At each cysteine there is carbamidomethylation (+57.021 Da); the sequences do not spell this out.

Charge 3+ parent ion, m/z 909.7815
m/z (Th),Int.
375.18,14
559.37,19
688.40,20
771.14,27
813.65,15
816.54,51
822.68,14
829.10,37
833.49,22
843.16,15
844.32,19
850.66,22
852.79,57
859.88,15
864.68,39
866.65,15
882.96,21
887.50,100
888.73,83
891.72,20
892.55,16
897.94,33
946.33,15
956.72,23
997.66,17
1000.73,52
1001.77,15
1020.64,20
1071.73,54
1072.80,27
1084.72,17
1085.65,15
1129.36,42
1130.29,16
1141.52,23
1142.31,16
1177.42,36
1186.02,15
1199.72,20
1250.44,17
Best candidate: MVM(ox)KKESFSPSEMQAIAQELASLR
Confidence: about even, 55%
Other candidates: M(ox)VMKKESFSPSEMQAIAQELASLR, less likely, 35%; MVMKKESFSPSEM(ox)QAIAQELASLR, less likely, 5%
Same sequence; the site is what is uncertain.
Protein: UPF0435 protein YfkK (yfkK, O35019); Location: 47-70; Protein's organism: Bacillus subtilis; Measured neutral mass: 2726.323 Da
Annotated peaks for the first candidate:
m/z 375.18: y3
m/z 559.37: y5
m/z 688.40: y6
m/z 813.65: y15-H2O++
m/z 816.54: y7
m/z 822.68: y15++
m/z 829.10: b14++
m/z 833.49: b7-NH3 or y22+++
m/z 850.66: b7
m/z 864.68: b15++
m/z 887.50: y8
m/z 956.72: b17++
m/z 997.66: b8
m/z 1000.73: y9
m/z 1001.77: y9 M+1
m/z 1020.64: b18++
m/z 1071.73: y10
m/z 1072.80: y10 M+1
m/z 1084.72: b9
m/z 1085.65: b9 M+1
m/z 1141.52: b20++
m/z 1177.42: b21++
m/z 1199.72: y11

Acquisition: Species sampled: Bacillus subtilis subsp. subtilis str. 168. The peptides result from digestion with trypsin. The spectra were recorded with CID fragmentation. Low-resolution MS/MS; allow 0.5 m/z on fragment masses.